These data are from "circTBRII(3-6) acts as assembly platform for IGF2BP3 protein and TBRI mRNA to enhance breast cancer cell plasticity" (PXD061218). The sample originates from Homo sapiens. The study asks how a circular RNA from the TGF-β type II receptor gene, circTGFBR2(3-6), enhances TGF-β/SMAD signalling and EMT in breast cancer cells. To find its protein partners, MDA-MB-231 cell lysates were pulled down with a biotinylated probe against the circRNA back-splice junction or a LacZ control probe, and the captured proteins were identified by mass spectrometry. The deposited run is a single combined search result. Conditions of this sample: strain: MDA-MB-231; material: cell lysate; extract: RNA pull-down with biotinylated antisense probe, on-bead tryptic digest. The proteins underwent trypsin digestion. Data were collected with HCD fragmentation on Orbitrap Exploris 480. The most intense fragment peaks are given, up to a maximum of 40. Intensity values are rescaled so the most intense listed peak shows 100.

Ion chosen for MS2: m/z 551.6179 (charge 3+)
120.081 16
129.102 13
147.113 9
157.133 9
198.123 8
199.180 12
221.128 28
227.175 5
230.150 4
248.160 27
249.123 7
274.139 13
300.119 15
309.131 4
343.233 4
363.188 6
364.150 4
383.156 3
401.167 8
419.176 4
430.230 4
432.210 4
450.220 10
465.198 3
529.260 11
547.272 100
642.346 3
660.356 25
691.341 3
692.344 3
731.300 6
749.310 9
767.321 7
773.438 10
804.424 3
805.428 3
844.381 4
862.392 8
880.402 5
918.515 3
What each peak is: 147.113 y1; 248.160 y2; 363.188 y3; 450.220 y4; 547.272 y5; 274.139 y5^2; 660.356 y6; 773.438 y7; 249.123 b2; 364.150 b3; 465.198 b4; 767.321 b8; 880.402 b9; 129.102 y1-H2O; 230.150 y2-H2O; 432.210 y4-H2O; 529.260 y5-H2O; 642.346 y6-H2O; 749.310 b8-H2O; 862.392 b9-H2O; 221.128 a2; 199.180 int(LL-CO); 227.175 int(LL); 300.119 int(PSD); 401.167 int(PSDT); 120.081 F immonium
Call: TFN[+0.9840]TSTGGLLLPSDTK 99%
Modifications: deamidation on N3
Molecular formula: C72H117N17O27
Monoisotopic mass: 1651.8305 Da
Precursor mass error: +0.8 ppm
Matched intensity: 86%
Cleavages seen: 11 of 15
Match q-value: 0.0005
From protein: X-ray repair cross-complementing protein 6 (XRCC6, P12956)
Species: Homo sapiens